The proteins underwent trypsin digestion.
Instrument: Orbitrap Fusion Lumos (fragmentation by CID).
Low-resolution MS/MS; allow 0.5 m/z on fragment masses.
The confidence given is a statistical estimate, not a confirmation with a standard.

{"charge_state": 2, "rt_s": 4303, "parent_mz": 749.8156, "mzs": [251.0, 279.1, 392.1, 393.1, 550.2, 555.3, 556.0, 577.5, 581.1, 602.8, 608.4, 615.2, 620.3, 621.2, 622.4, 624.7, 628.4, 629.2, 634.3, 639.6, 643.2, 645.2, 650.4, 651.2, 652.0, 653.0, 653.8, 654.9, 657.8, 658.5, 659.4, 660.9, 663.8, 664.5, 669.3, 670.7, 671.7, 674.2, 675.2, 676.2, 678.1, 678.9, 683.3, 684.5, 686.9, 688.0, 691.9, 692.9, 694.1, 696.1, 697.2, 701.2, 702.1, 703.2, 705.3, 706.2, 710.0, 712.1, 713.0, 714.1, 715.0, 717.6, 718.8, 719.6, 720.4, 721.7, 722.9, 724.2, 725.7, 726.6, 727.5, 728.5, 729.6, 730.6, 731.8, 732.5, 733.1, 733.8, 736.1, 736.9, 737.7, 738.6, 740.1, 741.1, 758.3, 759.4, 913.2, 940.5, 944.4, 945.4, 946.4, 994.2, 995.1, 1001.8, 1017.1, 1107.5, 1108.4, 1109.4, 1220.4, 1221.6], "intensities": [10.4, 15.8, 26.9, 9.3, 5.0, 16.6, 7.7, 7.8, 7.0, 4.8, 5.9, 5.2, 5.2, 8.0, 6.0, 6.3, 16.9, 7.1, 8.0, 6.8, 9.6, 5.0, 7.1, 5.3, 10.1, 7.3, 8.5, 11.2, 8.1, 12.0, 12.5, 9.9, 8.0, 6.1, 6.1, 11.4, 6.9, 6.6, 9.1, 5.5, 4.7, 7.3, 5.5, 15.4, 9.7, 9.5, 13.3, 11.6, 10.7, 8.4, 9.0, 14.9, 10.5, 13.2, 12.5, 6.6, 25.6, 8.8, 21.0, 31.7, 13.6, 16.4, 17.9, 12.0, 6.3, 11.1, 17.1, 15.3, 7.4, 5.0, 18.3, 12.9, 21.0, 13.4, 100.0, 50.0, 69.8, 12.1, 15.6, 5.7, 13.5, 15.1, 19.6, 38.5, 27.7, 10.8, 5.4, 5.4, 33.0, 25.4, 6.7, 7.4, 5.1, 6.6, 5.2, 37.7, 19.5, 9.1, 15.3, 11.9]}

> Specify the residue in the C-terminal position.
Lysine (K)

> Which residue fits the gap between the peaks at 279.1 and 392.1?
The separation is 113.0, consistent with leucine or isoleucine (L/I) at residue mass 113.1.

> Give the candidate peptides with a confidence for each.
#1 DYLYWDYSMDK 0.99

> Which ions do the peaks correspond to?
a2 (251.0) | b2 (279.1) | b3 (392.1) | b3+i (393.1) | b4 (555.3) | y5 (643.2) | parent-H2O^2 (741.1) | y6 (758.3) | y6+i (759.4) | y7 (944.4) | y7+i (945.4) | y8 (1107.5) | y8+i (1108.4) | y9 (1220.4) | y9+i (1221.6)

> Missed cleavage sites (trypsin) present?
Missed sites: 0.

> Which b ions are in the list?
b2, b3 and b4.

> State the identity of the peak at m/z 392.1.
The identity of the m/z 392.1 peak is b3: the first 3 residues (DYL), charge 1+.

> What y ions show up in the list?
y5, y6, y7, y8 and y9.